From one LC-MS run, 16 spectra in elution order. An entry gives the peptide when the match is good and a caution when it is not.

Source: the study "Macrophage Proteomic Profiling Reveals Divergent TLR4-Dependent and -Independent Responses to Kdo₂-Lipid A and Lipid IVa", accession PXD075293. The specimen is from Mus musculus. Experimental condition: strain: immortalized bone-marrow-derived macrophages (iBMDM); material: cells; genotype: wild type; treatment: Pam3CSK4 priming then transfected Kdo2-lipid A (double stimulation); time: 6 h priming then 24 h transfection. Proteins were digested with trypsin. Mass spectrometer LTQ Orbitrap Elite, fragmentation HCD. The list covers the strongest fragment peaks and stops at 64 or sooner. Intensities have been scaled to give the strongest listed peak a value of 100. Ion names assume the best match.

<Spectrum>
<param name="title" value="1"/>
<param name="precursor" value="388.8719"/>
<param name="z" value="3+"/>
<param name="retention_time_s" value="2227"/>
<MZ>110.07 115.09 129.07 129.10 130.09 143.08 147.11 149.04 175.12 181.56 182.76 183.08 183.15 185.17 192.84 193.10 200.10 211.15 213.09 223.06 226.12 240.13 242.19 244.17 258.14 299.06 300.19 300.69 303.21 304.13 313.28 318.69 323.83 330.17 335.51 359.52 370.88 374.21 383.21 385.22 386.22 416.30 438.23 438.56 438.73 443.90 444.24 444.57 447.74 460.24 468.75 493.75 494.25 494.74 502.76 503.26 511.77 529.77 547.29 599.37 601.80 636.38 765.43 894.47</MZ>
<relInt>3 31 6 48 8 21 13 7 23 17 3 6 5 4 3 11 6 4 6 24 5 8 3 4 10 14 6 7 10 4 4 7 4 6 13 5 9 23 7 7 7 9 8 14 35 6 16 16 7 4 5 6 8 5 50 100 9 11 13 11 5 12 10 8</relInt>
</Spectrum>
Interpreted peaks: no assignments
Match: none found
Measured neutral mass: 1163.594 Da

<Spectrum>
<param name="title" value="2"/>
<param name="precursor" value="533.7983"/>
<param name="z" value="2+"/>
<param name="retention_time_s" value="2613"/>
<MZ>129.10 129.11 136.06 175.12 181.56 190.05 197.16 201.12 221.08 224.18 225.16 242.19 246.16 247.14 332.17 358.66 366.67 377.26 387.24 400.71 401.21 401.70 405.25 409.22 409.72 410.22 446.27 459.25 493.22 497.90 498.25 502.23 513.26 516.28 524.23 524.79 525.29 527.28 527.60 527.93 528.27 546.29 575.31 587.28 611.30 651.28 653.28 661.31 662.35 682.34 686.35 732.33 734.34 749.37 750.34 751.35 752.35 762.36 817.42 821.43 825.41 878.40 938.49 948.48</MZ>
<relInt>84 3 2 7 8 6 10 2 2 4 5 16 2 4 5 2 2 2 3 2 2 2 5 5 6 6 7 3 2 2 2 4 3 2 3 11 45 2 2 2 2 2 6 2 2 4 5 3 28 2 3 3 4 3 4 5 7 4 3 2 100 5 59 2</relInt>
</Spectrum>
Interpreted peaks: 825.41 (y7); 938.49 (y8); 525.29 (precursor-NH3++); 662.35 (y6); 242.19 (b2); 524.79 (precursor-H2O++); 446.27 (y4); 175.12 (y1); 575.31 (y5); 225.16 (b2-NH3); 405.25 (b3); 224.18 (b2-H2O); 129.11 (imm. R); 387.24 (b3-H2O); 246.16 (y2); 377.26 (a3); 401.21 (int. ESLA); 201.12 (int. SL); 821.43 (b7)
Match: KLYSESLAR
ID confidence: 99%
Measured neutral mass: 1065.582 Da

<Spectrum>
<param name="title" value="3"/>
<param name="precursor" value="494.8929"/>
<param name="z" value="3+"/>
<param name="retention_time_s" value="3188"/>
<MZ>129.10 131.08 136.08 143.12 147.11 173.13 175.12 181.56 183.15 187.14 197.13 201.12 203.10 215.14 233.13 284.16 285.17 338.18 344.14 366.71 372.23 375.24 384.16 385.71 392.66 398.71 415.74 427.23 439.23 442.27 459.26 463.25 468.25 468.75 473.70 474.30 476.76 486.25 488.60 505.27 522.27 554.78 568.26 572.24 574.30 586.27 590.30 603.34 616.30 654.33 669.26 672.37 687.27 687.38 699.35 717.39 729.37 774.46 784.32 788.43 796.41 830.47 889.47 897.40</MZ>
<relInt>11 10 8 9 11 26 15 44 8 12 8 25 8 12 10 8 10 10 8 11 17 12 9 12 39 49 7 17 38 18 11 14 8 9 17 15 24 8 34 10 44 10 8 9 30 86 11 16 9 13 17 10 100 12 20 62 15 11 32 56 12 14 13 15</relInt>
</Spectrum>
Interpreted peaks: 687.27 (b6); 586.27 (y4); 398.71 (y6++); 522.27 (y4-CH4SO); 392.66 (b7++); 439.23 (y3); 784.32 (b7); 699.35 (y5); 669.26 (b6-H2O); 897.40 (b8); 175.12 (y1); 796.41 (y6); 366.71 (y6-CH4SO++); 285.17 (b2); 338.18 (y2); 572.24 (b5); 384.16 (b7-NH3++); 568.26 (y4-H2O); 136.08 (imm. Y); 344.14 (b6++)
Match: RQN[Deamidated]GDDPLM[Oxidation]TYR
ID confidence: 95%
Source protein: Prelamin-A/C (Lmna, P48678)
Location: 471-482
Protein's organism: Mus musculus
Measured neutral mass: 1481.657 Da

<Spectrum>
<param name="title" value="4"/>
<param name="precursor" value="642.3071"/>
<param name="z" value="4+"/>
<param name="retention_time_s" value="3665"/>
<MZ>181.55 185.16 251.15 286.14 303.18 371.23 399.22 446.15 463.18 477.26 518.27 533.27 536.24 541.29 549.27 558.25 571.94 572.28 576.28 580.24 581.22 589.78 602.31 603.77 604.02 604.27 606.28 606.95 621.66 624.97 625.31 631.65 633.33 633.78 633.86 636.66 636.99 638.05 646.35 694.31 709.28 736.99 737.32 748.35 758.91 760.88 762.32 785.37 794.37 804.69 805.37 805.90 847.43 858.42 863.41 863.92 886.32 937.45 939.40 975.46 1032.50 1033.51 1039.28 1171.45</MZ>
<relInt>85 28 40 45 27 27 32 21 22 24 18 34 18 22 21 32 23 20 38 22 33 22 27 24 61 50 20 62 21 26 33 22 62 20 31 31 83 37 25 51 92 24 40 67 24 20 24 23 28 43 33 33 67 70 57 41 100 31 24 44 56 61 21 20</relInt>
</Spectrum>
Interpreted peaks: 863.41 (y13++); 694.31 (b6); 638.05 (precursor-NH3++++); 533.27 (y4); 625.31 (y14+++ 13C); 805.90 (y12++); 303.18 (y2); 624.97 (y14+++); 646.35 (y5)
Match: HQEGEIFDTEKEK[Carbamidomethyl]YEITEQR
ID confidence: 10%
Lower-ranked matches: HQEGEIFDTEK[Carbamidomethyl]EKYEITEQR 10%; HQEGEIFDTEKEKYE[Carbamidomethyl]ITEQR 5%; HQEGEIFDTEKE[Carbamidomethyl]KYEITEQR 5%
The doubt is over which residue is modified.
Measured neutral mass: 2565.199 Da

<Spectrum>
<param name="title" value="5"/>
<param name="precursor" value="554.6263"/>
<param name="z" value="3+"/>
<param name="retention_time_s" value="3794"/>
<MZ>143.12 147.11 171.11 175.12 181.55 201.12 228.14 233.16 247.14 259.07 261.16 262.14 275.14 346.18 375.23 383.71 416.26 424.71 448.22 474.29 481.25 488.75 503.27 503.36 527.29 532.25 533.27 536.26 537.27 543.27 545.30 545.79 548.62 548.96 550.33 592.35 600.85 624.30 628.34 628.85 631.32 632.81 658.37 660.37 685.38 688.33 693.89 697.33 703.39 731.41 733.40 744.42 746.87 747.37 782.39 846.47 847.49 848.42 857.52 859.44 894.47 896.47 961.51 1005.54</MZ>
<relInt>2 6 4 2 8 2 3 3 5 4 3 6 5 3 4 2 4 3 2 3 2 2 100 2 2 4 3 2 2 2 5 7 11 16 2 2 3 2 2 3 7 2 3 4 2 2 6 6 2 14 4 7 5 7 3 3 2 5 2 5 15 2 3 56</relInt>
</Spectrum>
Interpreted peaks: 548.96 (precursor-H2O+++ 13C); 548.62 (precursor-H2O+++); 693.89 (y12++); 259.07 (b2-NH3); 416.26 (y3); 600.85 (y10++); 658.37 (y11++); 550.33 (y9++); 175.12 (y1); 857.52 (y7); 592.35 (y10-NH3++)
Match: QM[Oxidation]ADTGK[Carbamidomethyl]LNTLLQR
ID confidence: 40%
Measured neutral mass: 1660.857 Da

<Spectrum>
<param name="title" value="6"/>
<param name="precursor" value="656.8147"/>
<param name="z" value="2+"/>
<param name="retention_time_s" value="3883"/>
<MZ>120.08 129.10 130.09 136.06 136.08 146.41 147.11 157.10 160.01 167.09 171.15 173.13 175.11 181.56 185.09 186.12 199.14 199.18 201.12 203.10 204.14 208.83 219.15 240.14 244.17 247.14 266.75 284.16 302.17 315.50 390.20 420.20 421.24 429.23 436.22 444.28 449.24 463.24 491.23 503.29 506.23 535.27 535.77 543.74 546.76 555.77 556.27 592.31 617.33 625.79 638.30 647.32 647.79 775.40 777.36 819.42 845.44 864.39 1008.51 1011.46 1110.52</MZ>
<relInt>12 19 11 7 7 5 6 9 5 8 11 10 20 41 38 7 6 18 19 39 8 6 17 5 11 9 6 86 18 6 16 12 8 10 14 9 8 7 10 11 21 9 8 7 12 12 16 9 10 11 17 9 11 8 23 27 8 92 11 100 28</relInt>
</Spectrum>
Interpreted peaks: 1011.46 (y8); 864.39 (y7); 284.16 (b3-H2O); 203.10 (b2); 185.09 (b2-H2O); 1110.52 (y9); 777.36 (y6); 506.23 (y8++); 175.11 (a2); 201.12 (int. TV); 129.10 (y1-H2O); 302.17 (b3); 219.15 (int. VF-CO); 390.20 (y3); 556.27 (y9++ 13C); 120.08 (imm. F); 555.77 (y9++); 546.76 (y9-H2O++); 130.09 (y1-NH3); 503.29 (y4); 617.33 (y5); 173.13 (int. TV-CO); 247.14 (int. VF); 421.24 (a4); 449.24 (b4); 147.11 (y1)
Match: TTVFSC[Carbamidomethyl]NLGE[Carbamidomethyl]K
ID confidence: 70%
Measured neutral mass: 1311.615 Da

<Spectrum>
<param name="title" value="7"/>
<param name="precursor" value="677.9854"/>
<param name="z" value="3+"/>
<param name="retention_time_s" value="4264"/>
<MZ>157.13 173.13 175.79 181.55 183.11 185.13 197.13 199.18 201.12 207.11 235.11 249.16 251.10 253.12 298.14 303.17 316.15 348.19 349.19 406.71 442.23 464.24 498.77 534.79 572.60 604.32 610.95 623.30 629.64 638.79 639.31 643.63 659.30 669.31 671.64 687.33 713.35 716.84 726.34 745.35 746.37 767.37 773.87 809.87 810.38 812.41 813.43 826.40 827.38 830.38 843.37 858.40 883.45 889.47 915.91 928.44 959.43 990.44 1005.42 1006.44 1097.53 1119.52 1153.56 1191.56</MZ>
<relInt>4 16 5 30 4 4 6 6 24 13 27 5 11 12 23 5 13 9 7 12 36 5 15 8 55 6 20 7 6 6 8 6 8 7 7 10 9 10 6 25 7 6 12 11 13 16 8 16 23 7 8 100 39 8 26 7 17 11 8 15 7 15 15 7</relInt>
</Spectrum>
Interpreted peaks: 858.40 (y15++); 572.60 (y15+++); 915.91 (y16++); 745.35 (y13++); 201.12 (b2); 298.14 (b3-H2O); 610.95 (y16+++); 959.43 (y17++); 826.40 (y15-CH4SO++); 173.13 (a2); 316.15 (b3); 810.38 (y14++ 13C); 809.87 (y14++); 716.84 (y12++); 889.47 (y7); 671.64 (precursor-H2O+++); 638.79 (y10++); 183.11 (b2-H2O)
Match: LSDPEGGVEEEPFHTIM[Oxidation]K as its M+1 isotope
ID confidence: 85%
Source protein: Condensin complex subunit 1 (Ncapd2, Q8K2Z4)
Location: 1164-1181
Protein's organism: Mus musculus
Measured neutral mass: 2030.934 Da (M+1 peak)

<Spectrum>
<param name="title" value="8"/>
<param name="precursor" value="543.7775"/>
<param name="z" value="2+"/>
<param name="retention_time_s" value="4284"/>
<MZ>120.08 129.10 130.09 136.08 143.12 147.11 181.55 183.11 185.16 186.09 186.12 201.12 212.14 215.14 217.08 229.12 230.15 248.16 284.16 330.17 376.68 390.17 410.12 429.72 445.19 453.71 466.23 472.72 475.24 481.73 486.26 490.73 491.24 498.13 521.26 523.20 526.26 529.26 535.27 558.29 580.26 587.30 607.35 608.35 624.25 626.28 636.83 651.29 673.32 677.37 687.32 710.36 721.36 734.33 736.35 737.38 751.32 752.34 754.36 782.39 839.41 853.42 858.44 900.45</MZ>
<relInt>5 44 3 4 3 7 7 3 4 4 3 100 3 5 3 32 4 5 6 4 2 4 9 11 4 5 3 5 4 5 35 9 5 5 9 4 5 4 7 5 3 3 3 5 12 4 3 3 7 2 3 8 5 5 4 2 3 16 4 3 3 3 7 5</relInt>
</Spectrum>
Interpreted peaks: 201.12 (a2); 129.10 (y1-H2O); 486.26 (y7++); 229.12 (b2); 429.72 (y6++); 147.11 (y1); 535.27 (precursor-NH3++); 858.44 (y6); 673.32 (y5); 558.29 (y4); 248.16 (y2); 120.08 (imm. F); 230.15 (y2-H2O); 529.26 (b4); 136.08 (imm. Y); 130.09 (y1-NH3)
Match: DLK[Carbamidomethyl]DYFTK
ID confidence: 75%
Measured neutral mass: 1085.540 Da

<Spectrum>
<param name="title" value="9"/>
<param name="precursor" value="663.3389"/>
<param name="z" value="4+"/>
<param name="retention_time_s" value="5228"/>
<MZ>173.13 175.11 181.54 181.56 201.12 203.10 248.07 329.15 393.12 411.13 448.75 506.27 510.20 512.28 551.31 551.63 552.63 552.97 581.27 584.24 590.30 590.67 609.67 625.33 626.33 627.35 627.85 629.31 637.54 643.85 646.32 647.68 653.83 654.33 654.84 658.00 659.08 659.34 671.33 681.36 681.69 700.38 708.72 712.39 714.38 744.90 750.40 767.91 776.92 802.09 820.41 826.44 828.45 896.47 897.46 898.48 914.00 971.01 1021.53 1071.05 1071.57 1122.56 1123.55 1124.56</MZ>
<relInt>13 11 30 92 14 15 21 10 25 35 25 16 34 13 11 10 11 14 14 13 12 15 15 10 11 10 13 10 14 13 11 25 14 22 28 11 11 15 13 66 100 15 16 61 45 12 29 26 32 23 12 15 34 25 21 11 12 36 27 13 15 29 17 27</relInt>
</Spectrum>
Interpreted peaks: 681.69 (y19+++ 13C); 681.36 (y19+++); 714.38 (y20+++); 971.01 (y18++); 411.13 (b3); 828.45 (y15++); 510.20 (b4); 750.40 (y13++); 1021.53 (y19++); 393.12 (b3-H2O); 647.68 (y18+++); 448.75 (y8++); 248.07 (b2); 700.38 (y6); 659.34 (precursor-NH3++++ 13C); 552.97 (y15+++ 13C); 643.85 (y11++); 820.41 (b15++); 659.08 (precursor-NH3++++); 552.63 (y15+++)
Match: C[Carbamidomethyl]SYVVTN[Deamidated]GLGVNVFKDPVADPNKR
ID confidence: 80%
Measured neutral mass: 2649.326 Da

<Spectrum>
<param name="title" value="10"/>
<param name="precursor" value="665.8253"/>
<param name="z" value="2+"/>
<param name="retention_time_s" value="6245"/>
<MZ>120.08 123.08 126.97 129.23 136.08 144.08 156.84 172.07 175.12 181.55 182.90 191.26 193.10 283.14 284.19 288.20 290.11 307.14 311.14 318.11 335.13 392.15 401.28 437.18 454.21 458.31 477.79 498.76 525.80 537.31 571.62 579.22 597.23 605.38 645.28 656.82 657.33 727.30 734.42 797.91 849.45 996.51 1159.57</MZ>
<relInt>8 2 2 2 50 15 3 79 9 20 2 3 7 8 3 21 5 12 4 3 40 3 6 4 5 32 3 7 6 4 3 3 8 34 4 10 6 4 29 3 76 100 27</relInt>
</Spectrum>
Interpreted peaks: 996.51 (y8); 172.07 (b2); 849.45 (y7); 136.08 (imm. Y); 335.13 (b3); 605.38 (y5); 458.31 (y4); 734.42 (y6); 1159.57 (y9); 288.20 (y2); 144.08 (a2); 307.14 (a3); 656.82 (precursor-H2O++); 175.12 (y1); 120.08 (imm. F); 597.23 (b5); 498.76 (y8++); 401.28 (y3); 579.22 (b5-H2O); 392.15 (int. FDE)
Match: [Carbamidomethyl]-GGYFDEFGIIR
ID confidence: 70%
Measured neutral mass: 1329.636 Da

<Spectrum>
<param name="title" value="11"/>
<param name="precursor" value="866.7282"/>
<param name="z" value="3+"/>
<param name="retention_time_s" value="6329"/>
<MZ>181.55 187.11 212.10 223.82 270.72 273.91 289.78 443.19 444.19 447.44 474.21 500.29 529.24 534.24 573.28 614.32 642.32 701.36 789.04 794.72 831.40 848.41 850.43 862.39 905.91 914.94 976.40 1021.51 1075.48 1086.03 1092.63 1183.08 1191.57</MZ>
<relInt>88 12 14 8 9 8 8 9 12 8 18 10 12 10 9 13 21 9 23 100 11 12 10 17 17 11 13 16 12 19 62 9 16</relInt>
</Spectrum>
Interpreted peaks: 862.39 (y14++); 905.91 (y15++); 976.40 (y8); 529.24 (y9-H2O++); 1075.48 (y9); 500.29 (y4); 701.36 (y6)
Match: YAEYFISPM[Oxidation]LQYVC[Carbamidomethyl]DNSPEVR as its M+1 isotope
ID confidence: 80%
Lower-ranked matches: YAEYFISP[Oxidation]MLQYVC[Carbamidomethyl]DNSPEVR as its M+1 isotope 10%
The doubt is over which residue is modified.
Source protein: Importin-5 (Ipo5, Q8BKC5)
Location: 902-922
Protein's organism: Mus musculus
Measured neutral mass: 2597.163 Da (M+1 peak)

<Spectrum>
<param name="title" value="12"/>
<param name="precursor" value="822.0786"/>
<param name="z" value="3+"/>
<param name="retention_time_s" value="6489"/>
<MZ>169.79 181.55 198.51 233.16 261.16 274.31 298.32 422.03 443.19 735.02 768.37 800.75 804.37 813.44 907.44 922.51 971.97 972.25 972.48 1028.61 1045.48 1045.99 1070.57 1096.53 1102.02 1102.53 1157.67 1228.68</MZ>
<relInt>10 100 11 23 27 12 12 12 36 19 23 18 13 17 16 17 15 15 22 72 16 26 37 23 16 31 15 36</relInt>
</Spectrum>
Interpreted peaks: 1070.57 (y9); 1102.53 (b19++); 261.16 (b2); 233.16 (a2); 972.48 (y17++ 13C); 735.02 (y19+++); 1045.48 (y18++); 907.44 (y16++); 1102.02 (y19++); 971.97 (y17++)
Match: IFLM[Oxidation]EADLSEEVPHDVAQYIK as its M+1 isotope
ID confidence: 90%
Source protein: Ras association domain-containing protein 4 (Rassf4, Q8CB96)
Location: 256-276
Protein's organism: Mus musculus
Measured neutral mass: 2463.214 Da (M+1 peak)

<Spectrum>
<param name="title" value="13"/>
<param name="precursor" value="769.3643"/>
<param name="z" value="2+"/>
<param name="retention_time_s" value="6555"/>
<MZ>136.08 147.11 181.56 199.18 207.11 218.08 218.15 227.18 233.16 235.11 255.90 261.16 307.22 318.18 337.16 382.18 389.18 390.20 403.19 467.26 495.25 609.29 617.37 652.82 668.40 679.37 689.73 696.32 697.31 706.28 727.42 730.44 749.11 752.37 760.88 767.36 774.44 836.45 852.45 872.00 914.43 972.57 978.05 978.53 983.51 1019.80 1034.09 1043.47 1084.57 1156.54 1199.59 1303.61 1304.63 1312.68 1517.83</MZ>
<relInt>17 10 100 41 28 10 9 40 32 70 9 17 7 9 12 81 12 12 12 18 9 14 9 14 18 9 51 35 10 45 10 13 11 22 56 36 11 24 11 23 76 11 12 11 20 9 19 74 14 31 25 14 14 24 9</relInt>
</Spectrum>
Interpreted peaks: 382.18 (b3); 914.43 (y8); 1043.47 (y9); 235.11 (b2); 767.36 (y7); 696.32 (y6); 1156.54 (y10); 207.11 (a2); 467.26 (a4); 136.08 (imm. Y); 1304.63 (y11 13C); 609.29 (y5); 1303.61 (y11); 390.20 (int. FIE); 147.11 (y1); 495.25 (b4); 218.15 (y2)
Match: YAFIEFASFEDAK
ID confidence: 99%
Source protein: Nucleolin (Ncl, P09405)
Location: 526-538
Protein's organism: Mus musculus
Measured neutral mass: 1536.714 Da

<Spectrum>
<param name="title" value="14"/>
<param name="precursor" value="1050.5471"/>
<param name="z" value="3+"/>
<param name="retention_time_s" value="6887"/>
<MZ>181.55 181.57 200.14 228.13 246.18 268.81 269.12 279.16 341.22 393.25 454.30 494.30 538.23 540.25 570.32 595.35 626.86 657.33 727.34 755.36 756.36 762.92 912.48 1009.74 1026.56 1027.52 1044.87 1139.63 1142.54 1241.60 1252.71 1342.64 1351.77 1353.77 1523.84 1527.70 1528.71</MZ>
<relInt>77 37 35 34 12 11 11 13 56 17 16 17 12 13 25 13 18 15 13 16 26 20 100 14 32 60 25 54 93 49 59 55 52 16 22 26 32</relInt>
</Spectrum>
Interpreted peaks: no assignments
Match: no reliable match
Measured neutral mass: 3148.619 Da

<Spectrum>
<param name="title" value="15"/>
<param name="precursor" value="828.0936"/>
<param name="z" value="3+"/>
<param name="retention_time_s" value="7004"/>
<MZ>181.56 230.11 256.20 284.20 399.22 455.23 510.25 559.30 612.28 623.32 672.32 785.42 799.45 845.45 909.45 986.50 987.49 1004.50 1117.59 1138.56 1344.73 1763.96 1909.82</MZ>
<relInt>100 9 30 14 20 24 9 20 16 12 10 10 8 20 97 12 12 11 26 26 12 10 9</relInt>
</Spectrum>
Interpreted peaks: 909.45 (y8); 256.20 (a2); 1117.59 (b10); 1138.56 (y10); 455.23 (y8++); 399.22 (b3); 845.45 (y8-CH4SO); 612.28 (y5); 284.20 (b2); 986.50 (b9-H2O); 1004.50 (b9); 785.42 (b7-H2O); 230.11 (int. TQ); 510.25 (y9-H2O++)
Match: [Carbamidomethyl]-LLDFGSLSNLQVTQPTVGM[Oxidation]NFK
ID confidence: 35%
Measured neutral mass: 2481.259 Da

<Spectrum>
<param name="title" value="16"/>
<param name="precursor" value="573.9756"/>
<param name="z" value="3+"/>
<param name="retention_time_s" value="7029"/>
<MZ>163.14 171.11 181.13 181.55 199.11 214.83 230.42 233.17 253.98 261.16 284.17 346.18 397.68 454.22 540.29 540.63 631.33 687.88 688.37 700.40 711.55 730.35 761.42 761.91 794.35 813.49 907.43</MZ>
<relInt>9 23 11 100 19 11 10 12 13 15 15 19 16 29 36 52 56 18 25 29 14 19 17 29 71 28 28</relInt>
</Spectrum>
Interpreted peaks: 794.35 (y6); 631.33 (y11++); 540.29 (y14+++); 454.22 (y7++); 700.40 (b7); 907.43 (y7); 813.49 (b8); 688.37 (y12++ 13C); 171.11 (a2); 346.18 (b3); 199.11 (b2); 730.35 (y6-CH4SO); 687.88 (y12++); 397.68 (y6++); 261.16 (int. FI); 284.17 (y2); 233.17 (int. FI-CO)
Match: TPFILGALIAM[Oxidation]YEHK
ID confidence: 99%
Source protein: Glucose-6-phosphate isomerase (Gpi, P06745)
Location: 483-497
Protein's organism: Mus musculus
Measured neutral mass: 1718.905 Da